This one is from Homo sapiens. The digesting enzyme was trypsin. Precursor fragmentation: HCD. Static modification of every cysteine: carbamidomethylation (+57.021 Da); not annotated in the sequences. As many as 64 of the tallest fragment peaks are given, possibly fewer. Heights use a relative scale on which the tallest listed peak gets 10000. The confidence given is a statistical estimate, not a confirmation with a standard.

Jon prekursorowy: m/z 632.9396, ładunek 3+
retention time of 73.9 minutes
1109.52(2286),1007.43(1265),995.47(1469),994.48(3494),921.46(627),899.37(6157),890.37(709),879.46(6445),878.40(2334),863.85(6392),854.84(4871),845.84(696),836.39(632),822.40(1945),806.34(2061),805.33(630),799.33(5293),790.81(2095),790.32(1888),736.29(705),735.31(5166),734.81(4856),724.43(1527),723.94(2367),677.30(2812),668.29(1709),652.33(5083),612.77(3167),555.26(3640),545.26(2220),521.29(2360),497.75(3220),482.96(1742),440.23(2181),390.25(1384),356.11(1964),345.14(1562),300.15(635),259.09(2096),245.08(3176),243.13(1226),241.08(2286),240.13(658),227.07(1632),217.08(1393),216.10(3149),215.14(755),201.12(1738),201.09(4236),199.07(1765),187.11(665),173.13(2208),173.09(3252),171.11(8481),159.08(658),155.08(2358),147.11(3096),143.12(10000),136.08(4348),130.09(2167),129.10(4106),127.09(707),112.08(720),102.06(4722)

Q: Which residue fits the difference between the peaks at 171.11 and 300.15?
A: The gap equals 129.04 and corresponds to glutamate (E), which has a residue mass of 129.04.

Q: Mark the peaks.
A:
147.11  y1
390.25  y3
521.29  y4
652.33  y5
879.46  y8
440.23  y8(2+)
994.48  y9
497.75  y9(2+)
1109.52  y10
555.26  y10(2+)
612.77  y11(2+)
677.30  y12(2+)
734.81  y13(2+)
799.33  y14(2+)
863.85  y15(2+)
899.37  y16(2+)
171.11  b2
300.15  b3
129.10  y1-H2O
130.09  y1-NH3
668.29  y12-H2O(2+)
790.32  y14-H2O(2+)
790.81  y14-NH3(2+)
854.84  y15-H2O(2+)
890.37  y16-H2O(2+)
143.12  a2
173.09  internal AE-CO
201.09  internal AE
217.08  internal ED-CO
227.07  internal ED-H2O
241.08  internal EE-H2O
245.08  internal ED
259.09  internal EE
102.06  E immonium
735.31  y13(2+) M+1

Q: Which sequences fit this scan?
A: VAEEDEDDDGGIMMRSK, almost certain

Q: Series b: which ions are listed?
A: b2 and b3.

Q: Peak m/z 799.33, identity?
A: That's y14(2+) at m/z 799.33, in other words the last 14 residues (EDEDDDGGIMMRSK), charge 2+.

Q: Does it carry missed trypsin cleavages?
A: 1 altogether: after R15.

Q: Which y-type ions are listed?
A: y1, y3, y4, y5, y8, y9, y10, y11, y12, y13, y14, y15 and y16.